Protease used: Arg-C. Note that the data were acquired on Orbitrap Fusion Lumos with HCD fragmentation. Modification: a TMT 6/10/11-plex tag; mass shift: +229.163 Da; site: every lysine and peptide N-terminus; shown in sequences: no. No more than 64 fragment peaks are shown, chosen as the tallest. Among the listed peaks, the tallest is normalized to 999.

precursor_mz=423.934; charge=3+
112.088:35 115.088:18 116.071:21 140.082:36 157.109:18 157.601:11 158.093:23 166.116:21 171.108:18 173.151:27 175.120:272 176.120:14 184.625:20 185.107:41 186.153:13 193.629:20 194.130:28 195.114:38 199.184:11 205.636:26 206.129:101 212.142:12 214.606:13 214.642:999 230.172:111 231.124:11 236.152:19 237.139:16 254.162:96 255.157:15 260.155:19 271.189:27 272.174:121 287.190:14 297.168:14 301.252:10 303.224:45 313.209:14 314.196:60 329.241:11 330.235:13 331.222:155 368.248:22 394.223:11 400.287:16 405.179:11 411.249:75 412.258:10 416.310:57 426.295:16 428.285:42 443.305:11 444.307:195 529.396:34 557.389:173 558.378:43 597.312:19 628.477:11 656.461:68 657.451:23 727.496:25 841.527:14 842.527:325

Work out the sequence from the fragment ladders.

Precursor neutral mass is 1268.780 Da (m/z 423.934, charge state 3+).

The b-ion series, read from the N-terminus, with a start of 1.007 (one proton):
b1 331.222: +330.215 = T with the terminal +229.16
b2 444.307: +113.085 = L/I
b3 557.389: +113.082 = L/I
b4 656.461: +99.072 = V
b5 727.496: +71.035 = A
b6 842.527: +115.031 = D
The last b ion falls 409.25 short of MH+ minus water, which corresponds to residues not identified by this step

These singly charged ions give only part of the sequence: TLLVAD[gap 409.25]. I and L are not distinguished.

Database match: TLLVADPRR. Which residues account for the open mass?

409.25: PRR, 409.255 by calculation
Calculated mass 1268.777 Da; observed 1268.780 Da.

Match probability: 0.99
What each peak is:
  214.642 y(3)^2
  842.527 b(6)
  175.120 y(1)
  444.307 b(2)
  557.389 b(3)
  331.222 b(1)
  230.172 intact tag
  206.129 y(3)-NH3^2
  254.162 PR internal
  411.249 y(3)-NH3
  656.461 b(4)
  314.196 y(2)-NH3
  416.310 a(2)
  303.224 a(1)
  112.088 imm. R-NH3
  529.396 a(3)
  727.496 b(5)
  158.093 y(1)-NH3
  166.116 y(2)^2
  597.312 y(5)-NH3
  157.109 y(1)-H2O
  426.295 b(2)-H2O
  157.601 y(2)-NH3^2